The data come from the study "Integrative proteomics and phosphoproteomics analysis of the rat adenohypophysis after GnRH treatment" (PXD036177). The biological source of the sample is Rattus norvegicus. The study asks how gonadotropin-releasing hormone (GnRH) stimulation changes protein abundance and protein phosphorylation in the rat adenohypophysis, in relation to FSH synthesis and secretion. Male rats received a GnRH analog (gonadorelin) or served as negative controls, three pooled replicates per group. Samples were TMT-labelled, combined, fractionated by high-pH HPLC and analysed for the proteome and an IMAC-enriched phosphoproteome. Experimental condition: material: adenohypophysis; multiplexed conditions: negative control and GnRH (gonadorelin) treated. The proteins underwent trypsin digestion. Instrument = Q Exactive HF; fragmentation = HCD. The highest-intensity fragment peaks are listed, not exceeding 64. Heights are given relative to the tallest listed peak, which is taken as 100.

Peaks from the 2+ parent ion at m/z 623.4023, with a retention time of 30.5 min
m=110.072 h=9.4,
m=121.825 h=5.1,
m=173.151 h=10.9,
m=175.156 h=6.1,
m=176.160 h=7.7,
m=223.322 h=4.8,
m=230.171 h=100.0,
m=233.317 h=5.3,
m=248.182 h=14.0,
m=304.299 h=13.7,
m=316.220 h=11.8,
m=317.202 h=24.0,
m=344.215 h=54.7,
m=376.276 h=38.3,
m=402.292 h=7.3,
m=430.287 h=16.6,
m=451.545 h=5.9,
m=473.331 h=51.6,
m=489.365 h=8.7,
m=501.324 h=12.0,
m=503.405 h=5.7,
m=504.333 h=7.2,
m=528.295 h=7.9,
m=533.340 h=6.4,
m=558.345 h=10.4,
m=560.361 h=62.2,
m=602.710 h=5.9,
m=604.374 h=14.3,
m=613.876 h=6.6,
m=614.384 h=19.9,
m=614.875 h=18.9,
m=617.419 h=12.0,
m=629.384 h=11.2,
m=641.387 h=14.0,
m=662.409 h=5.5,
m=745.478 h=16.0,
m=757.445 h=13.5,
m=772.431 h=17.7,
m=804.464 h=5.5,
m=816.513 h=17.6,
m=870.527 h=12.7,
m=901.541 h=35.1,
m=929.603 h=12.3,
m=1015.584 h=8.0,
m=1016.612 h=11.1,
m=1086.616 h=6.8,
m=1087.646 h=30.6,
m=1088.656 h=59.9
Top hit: (+229.16)-SLAGAQLK(+229.16)
Match probability: 0.99
Other candidates: -
Intensity explained: 42%
From protein: Sulfhydryl oxidase (Qsox2, D3ZP13)
Precursor neutral mass: 1244.790 Da
Residues the ladder does not order: none
Labelled peaks:
376.276 → y1
489.365 → y2
617.419 → y3
745.478 → y5
816.513 → y6
929.603 → y7
317.202 → b1
430.287 → b2
501.324 → b3
558.345 → b4
629.384 → b5
757.445 → b6
870.527 → b7
402.292 → a2
473.331 → a3
230.171 → intact tag